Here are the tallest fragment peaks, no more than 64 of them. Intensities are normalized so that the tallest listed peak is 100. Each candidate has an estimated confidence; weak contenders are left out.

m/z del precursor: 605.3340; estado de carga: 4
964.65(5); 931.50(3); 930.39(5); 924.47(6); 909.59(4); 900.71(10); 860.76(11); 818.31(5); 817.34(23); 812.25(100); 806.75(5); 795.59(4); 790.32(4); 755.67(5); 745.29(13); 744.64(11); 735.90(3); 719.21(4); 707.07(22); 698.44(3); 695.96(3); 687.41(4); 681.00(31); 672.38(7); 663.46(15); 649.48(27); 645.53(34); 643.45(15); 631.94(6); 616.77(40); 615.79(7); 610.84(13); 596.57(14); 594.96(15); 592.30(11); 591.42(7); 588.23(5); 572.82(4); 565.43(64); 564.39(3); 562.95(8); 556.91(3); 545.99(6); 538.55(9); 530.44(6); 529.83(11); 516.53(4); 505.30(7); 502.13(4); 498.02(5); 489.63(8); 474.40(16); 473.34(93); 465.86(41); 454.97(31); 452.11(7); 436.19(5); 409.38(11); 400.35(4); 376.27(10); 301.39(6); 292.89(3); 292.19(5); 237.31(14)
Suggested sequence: (tmt)-FQSPQIQATIS(ph)PPLQPK(tmt)
How sure: 98%
PTMs: a TMT 6/10/11-plex tag on the N-terminus, phosphorylation on S11 and a TMT 6/10/11-plex tag on K17; Elemental formula: C102[13C]8H179N24[15N]2O32P; Calculated monoisotopic mass: 2417.3125 Da; Error: -2.3 ppm; Explained intensity: 61%; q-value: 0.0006; Protein match: ATP-dependent RNA helicase DHX29 (DHX29, Q7Z478); Location: 190-206; Species: Homo sapiens; Stretches of unproven order: F1-Q2, P4-Q5, P12-L14
Explained peaks: [(473.34, "y2"), (565.43, "b8++"), (465.86, "b6++"), (645.53, "y9++"), (454.97, "y6++"), (681.00, "y10++"), (817.34, "b5"), (707.07, "b11-H3PO4++"), (474.40, "y2 isotope"), (663.46, "b10-H2O++"), (594.96, "y8++"), (237.31, "y2++"), (596.57, "y9-H3PO4++"), (745.29, "y11++"), (592.30, "b3"), (860.76, "b14-H3PO4++"), (409.38, "b5++"), (900.71, "b14-H2O++"), (376.27, "y1"), (538.55, "y7++"), (505.30, "b2"), (615.79, "b9++"), (924.47, "b15-H3PO4++"), (631.94, "y10-H3PO4++"), (545.99, "y8-H3PO4++"), (818.31, "b5 isotope"), (930.39, "b6"), (909.59, "b14++"), (564.39, "a3"), (931.50, "b6 isotope"), (695.96, "y11-H3PO4++")]

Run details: Sampled organism(s): Homo sapiens. The peptides result from digestion with trypsin. Peptides were fragmented with CID and the spectra were recorded on Orbitrap Fusion Lumos. Fragment tolerance: 0.5 m/z.